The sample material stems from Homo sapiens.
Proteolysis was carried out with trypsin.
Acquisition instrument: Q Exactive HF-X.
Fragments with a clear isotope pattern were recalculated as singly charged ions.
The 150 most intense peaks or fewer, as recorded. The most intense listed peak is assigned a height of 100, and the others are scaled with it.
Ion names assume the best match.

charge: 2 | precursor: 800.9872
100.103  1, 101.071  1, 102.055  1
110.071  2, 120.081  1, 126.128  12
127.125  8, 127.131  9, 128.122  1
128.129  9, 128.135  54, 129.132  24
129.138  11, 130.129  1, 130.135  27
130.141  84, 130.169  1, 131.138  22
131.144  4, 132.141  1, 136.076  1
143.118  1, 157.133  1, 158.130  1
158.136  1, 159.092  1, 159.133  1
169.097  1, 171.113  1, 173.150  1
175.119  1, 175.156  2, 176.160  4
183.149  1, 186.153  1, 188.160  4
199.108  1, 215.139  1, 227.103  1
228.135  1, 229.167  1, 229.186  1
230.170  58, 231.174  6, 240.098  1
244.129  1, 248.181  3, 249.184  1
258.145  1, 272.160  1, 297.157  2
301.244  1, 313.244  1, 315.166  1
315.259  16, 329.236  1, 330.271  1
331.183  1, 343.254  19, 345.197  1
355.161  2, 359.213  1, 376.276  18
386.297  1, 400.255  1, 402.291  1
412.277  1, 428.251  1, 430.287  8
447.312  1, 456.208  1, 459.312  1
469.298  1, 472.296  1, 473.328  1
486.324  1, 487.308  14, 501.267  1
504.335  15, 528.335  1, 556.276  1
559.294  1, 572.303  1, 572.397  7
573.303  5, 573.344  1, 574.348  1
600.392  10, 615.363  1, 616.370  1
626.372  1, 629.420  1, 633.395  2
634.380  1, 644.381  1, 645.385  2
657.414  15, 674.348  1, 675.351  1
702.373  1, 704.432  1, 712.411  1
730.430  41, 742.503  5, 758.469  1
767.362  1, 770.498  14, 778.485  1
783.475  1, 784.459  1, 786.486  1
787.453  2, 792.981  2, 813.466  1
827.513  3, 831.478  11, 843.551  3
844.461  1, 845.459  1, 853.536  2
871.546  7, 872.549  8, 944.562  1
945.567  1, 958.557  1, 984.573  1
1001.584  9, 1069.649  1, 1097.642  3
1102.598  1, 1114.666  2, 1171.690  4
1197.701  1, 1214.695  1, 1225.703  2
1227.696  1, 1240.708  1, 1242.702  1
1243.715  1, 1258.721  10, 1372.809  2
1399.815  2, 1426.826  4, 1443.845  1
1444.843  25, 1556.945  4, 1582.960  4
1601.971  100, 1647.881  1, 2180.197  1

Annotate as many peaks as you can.
101.071: Imm-Q, 102.055: Imm-E, 126.128: reporter ion, 127.125: reporter ion, 127.131: reporter ion, 128.122: reporter ion, 128.129: reporter ion, 128.135: reporter ion, 129.132: reporter ion, 129.138: reporter ion, 130.129: reporter ion, 130.135: reporter ion, 130.141: reporter ion, 131.138: reporter ion, 131.144: reporter ion, 132.141: reporter ion iso1, 143.118: internal GL-CO, 171.113: internal GL, 199.108: internal TP, 215.139: internal LT, 227.103: internal PE, 228.135: internal GLG, 230.170: cleaved tag, 231.174: cleaved tag iso1, 258.145: internal SGL, 272.160: internal GLT, 315.166: internal SGLG, 315.259: a_1, 343.254: b_1, 355.161: internal PEQ, 376.276: y_1, 402.291: a_2, 412.277: b_2-H2O, 430.287: b_2, 456.208: internal TPEQ, 459.312: a_3, 469.298: b_3-H2O, 486.324: y_2-H2O, 487.308: b_3, 504.335: y_2, 572.397: a_4, 600.392: b_4, 615.363: y_3-H2O, 629.420: a_5, 657.414: b_5, 730.430: y_4, 742.503: a_6, 770.498: b_6, 813.466: y_5-H2O, 831.478: y_5, 843.551: a_7, 853.536: b_7-H2O, 871.546: b_7, 944.562: y_6, 1001.584: y_7, 1069.649: a_9, 1097.642: b_9, 1114.666: y_8, 1171.690: y_9, 1197.701: a_10, 1225.703: b_10, 1240.708: y_10-H2O, 1258.721: y_10

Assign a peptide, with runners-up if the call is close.
- [TMT6plex]-ISGLGLTPEQK[TMT6plex] (confidence 99%)

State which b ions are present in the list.
b1, b2, b3, b4, b5, b6, b7, b9 and b10.

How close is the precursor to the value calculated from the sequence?
The deviation from the calculated m/z of 800.9874 is -0.2 ppm.

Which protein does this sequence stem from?
Apoptosis-inducing factor 1, mitochondrial (AIFM1, O95831), residues 99 to 109.

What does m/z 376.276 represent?
m/z 376.276: y_1, the last residue (K), charge 1+.